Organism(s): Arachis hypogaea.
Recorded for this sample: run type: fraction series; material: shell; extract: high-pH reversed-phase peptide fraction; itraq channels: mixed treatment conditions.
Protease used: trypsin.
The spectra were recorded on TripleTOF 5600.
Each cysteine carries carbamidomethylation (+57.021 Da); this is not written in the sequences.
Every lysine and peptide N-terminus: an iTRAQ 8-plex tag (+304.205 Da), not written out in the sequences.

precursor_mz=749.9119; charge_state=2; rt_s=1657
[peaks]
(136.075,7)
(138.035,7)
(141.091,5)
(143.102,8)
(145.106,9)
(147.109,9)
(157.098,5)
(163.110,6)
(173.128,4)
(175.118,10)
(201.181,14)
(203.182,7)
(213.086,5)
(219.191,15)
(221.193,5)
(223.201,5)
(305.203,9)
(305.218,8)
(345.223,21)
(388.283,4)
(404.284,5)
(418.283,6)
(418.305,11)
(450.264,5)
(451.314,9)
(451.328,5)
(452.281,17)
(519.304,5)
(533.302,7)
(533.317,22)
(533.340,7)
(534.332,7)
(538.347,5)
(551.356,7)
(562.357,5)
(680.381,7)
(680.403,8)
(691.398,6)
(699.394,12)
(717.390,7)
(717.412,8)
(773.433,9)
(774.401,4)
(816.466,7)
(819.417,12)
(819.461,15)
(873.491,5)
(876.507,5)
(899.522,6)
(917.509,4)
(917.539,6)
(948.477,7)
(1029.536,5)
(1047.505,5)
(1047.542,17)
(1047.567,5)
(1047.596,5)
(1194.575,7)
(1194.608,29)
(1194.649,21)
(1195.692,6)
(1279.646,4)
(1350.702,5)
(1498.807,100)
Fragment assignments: 136.075 -> imm(Y), 175.118 -> y1, 345.223 -> y3, 452.281 -> b1, 533.340 -> b2-H2O, 551.356 -> b2, 680.381 -> b3, 876.507 -> b5, 948.477 -> y8, 1029.536 -> y9-H2O, 1047.542 -> y9, 1498.807 -> prec
Proposed peptide: FVEPVYN[+0.9840]AVR 98%
Modifications: deamidation on N7
Molecular formula: C63[13C]7H107N16[15N]O19
Explained intensity: 34%
Backbone bonds with an ion: 6 of 9
Source protein: Peptidase A1 domain-containing protein (Ahy_A07g033407, A0A445C9G1)
Position in protein: 324-333
Taxon: Arachis hypogaea
Precursor neutral mass: 1497.809 Da
Order not shown by the fragments: P4-V5, Y6-N7, A8-V9